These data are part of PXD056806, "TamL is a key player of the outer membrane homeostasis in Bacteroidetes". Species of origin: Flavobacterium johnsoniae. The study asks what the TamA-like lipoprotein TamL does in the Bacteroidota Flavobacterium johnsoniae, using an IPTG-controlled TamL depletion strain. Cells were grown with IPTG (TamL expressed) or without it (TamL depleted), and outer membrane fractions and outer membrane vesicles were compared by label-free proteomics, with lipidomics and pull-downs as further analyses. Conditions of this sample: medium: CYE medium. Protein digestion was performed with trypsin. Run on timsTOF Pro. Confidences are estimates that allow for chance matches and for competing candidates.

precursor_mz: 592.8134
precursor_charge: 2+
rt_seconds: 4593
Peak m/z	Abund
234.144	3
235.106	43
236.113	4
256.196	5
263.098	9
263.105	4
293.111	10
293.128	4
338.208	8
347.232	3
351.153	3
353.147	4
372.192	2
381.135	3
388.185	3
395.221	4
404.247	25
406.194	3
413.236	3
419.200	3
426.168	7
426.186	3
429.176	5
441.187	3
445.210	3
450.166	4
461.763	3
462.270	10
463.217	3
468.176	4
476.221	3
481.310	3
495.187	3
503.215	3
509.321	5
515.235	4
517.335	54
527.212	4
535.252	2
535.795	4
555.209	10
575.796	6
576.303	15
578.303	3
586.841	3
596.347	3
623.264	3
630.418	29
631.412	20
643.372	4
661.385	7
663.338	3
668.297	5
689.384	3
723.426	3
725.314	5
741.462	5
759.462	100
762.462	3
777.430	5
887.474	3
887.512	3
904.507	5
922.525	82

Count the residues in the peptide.
Residues: 10.

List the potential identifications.
DFYEILGISK (99%)

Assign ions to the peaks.
y7 at 759.462, y8 at 922.525, y5 at 517.335, a2 at 235.106, y6 at 630.418, y4 at 404.247, b4 at 555.209, b3 at 426.168, y8-H2O at 904.507, b5 at 668.297, y7-H2O at 741.462, b2 at 263.105, a4 at 527.212, y8^2 at 461.763, y2 at 234.144, y3 at 347.232

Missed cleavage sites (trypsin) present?
Count: 0.